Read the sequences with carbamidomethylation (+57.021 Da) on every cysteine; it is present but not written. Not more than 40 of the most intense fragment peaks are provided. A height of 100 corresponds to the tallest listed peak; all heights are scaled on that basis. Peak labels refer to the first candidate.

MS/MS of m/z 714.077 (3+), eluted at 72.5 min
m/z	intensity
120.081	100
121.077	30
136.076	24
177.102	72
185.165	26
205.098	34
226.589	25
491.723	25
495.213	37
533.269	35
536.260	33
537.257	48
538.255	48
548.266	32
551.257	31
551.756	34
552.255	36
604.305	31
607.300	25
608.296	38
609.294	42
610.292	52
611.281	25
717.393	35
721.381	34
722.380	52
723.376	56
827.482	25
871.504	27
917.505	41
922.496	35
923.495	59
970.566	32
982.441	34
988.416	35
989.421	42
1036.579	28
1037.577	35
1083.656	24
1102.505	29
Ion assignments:
m/z 120.08: immonium F
m/z 177.10: a2+
m/z 205.10: b2+
m/z 871.50: y8+
m/z 970.57: y9+
m/z 1083.66: y10+
Peptide: GFAGNIVLGDIIVAVDDKPVK
Probability: 60%
Alternative assignments: nothing close
Precursor neutral mass: 2139.209 Da

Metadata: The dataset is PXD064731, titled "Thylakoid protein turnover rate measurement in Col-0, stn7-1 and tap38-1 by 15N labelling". Sample species: Arabidopsis thaliana. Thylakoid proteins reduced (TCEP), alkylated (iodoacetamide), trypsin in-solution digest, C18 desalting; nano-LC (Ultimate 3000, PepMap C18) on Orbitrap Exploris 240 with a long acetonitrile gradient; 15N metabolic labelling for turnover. Recorded for this sample: strain: Col-0; genotype: wild type; treatment: 15N metabolic labelling. Digestion enzyme: trypsin. Run on Orbitrap Exploris 240, fragmented with HCD.